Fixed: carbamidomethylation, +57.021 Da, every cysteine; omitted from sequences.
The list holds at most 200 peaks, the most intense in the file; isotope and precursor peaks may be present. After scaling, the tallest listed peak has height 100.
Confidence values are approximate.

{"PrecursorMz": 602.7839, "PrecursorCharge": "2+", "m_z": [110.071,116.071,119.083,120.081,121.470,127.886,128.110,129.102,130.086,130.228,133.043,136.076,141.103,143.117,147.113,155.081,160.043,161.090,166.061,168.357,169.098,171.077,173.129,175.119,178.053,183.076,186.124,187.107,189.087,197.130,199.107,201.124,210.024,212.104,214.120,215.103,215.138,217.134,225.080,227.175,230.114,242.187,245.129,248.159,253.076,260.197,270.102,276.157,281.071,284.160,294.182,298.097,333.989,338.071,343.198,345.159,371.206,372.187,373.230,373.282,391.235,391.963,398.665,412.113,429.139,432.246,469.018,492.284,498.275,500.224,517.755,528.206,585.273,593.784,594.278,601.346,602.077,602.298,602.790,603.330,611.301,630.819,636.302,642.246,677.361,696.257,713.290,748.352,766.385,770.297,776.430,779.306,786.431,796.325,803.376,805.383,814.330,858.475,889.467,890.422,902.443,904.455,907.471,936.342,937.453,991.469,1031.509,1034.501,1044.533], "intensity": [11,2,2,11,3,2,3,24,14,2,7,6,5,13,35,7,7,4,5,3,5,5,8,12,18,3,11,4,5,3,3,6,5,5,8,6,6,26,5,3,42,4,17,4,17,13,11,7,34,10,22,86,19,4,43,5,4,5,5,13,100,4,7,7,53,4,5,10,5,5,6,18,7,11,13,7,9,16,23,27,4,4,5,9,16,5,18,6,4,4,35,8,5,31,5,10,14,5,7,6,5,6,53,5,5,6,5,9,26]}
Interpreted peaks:
| m/z | ion |
|---|---|
| 110.071 | H immonium |
| 120.081 | F immonium |
| 129.102 | y1-H2O |
| 130.086 | y1-NH3 |
| 133.043 | a1 |
| 147.113 | y1 |
| 186.124 | VN-CO internal |
| 199.107 | TP internal |
| 214.120 | VN internal |
| 217.134 | PF-CO internal |
| 245.129 | PF internal |
| 270.102 | a2 |
| 294.182 | y2 |
| 298.097 | b2 |
| 345.159 | MVN internal |
| 391.235 | y3 |
| 398.665 | b7-H2O++ |
| 429.139 | b3 |
| 492.284 | y4 |
| 528.206 | b4 |
| 593.784 | precursor-H2O++ |
| 594.278 | precursor-NH3++ |
| 642.246 | b5 |
| 677.361 | y6 |
| 696.257 | b6-NH3 |
| 713.290 | b6 |
| 776.430 | y7 |
| 796.325 | b7-H2O |
| 814.330 | b7 |
| 889.467 | y8-H2O |
| 907.471 | y8 |
| 1044.533 | y9 |
Likeliest peptide: CHMVNATPFK (confidence 0.99)
Modified residues: only the fixed ones
Chemical formula: C52H81N15O14S2
Calculated monoisotopic mass: 1203.5529 Da
Source protein: Interferon-stimulated 20 kDa exonuclease-like 2 (Isg20l2, Q3U1G5)
Protein positions: 250-259
Organism: Mus musculus

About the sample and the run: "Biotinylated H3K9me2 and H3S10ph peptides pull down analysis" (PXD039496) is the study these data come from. organism=Mus musculus. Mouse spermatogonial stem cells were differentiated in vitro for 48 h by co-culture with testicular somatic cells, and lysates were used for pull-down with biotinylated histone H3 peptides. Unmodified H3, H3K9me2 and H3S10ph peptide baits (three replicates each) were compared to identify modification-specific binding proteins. Conditions of this sample: strain: EGFP-SSC cell line; material: spermatogonial stem cell lysate; treatment: H3S10ph peptide bait; time: 48 h differentiation co-culture; extract: biotin-streptavidin peptide pull-down, on-bead digest. The peptides result from digestion with trypsin. The instrument in this experiment was Orbitrap Fusion Lumos. Where isotope peaks gave a fragment's charge, it was converted to its singly charged m/z.